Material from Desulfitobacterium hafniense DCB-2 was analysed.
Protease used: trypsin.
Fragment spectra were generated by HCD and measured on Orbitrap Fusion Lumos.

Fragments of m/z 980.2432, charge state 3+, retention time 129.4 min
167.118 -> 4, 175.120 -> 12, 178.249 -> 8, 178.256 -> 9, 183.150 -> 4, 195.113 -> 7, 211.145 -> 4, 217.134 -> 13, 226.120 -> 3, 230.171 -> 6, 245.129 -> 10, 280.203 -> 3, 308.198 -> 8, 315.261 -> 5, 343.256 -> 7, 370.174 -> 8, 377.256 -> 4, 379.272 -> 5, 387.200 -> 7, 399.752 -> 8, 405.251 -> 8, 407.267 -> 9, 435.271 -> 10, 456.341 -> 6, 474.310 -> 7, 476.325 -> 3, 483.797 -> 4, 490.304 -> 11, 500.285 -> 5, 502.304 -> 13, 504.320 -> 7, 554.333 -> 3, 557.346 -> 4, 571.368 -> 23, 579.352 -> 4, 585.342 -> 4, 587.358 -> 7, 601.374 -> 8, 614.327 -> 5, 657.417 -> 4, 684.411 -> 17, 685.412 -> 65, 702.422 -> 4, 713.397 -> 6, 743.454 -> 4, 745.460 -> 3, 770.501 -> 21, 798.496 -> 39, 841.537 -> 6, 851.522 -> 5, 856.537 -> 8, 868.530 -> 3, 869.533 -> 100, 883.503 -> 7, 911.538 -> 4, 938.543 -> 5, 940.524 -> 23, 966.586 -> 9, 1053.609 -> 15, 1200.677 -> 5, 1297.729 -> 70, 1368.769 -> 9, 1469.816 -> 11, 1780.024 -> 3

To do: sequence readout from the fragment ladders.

The precursor at m/z 980.2432 with charge 3+ has a neutral mass of 2937.708 Da.

The y-ion series, read from the C-terminus, with a start of 19.018 (water plus a proton):
y1 175.120: +156.102 = R
y3 387.200: +212.080 = perhaps D + P (order unknown)
y4 500.285: +113.085 = L/I
y5 614.327: +114.042 = N
y6 713.397: +99.070 = V
y8 883.503: +170.106 = perhaps A + V, or G + L/I (order unknown)
y9 940.524: +57.021 = G
y10 1053.609: +113.085 = L/I
y11 1200.677: +147.068 = F
y12 1297.729: +97.052 = P
y13 1368.769: +71.040 = A
y14 1469.816: +101.047 = T
From the last y ion up to MH+: 1468.90 = a gap that this step does not resolve

b series, N-terminal residue first, counted from a proton (1.007):
b1 343.256: +342.249 = L/I with the terminal +229.16
b2 456.341: +113.085 = L/I
b3 571.368: +115.027 = D
b4 685.412: +114.044 = N
b5 798.496: +113.084 = L/I
b6 869.533: +71.037 = A
b7 966.586: +97.053 = P

Between the cleavages of b 966.586 and y 1469.816, by the precursor mass: 503.32 = a gap that this step does not resolve

From these steps alone: [TMT6plex]-LLDNLAP<gap 503.32>TAPFLG<gap 170.106>VNL<gap 212.080>R. Any L could be I.

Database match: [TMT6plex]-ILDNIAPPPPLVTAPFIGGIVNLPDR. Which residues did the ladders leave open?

The gap of 503.32 is PPPLV, calculated 503.311.
The gap of 170.106 is GI, calculated 170.106.
The gap of 212.080 is PD, calculated 212.080.
Whole peptide: calculated 2937.689 Da, measured 2937.708.

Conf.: 0.99
Fragment assignments:
ion	m/z
b6	869.533
y12	1297.729
b4	685.412
b5	798.496
y9	940.524
b3	571.368
a5	770.501
y10	1053.609
internal-PPPPL	502.304
internal-PF-CO	217.134
y1	175.120
y14	1469.816
internal-PF	245.129
y13	1368.769
internal-PPLV	407.267
b7	966.586
y3-NH3	370.174
internal-PPL	308.198
internal-PPPL	405.251
internal-PPPPLV	601.374
y3	387.200
b1	343.256
internal-PPPLV	504.320
internal-PP	195.113
y8	883.503
b2	456.341
y6	713.397
cleaved tag	230.171
a6	841.537
y11	1200.677
a1	315.261
y5	614.327
b6-H2O	851.522
y4	500.285
y18(2+)	938.543
internal-PL	211.145
internal-PFIGGI	585.342
a4	657.417
internal-PL-CO	183.150
internal-PPLVTA	579.352
internal-PP-CO	167.118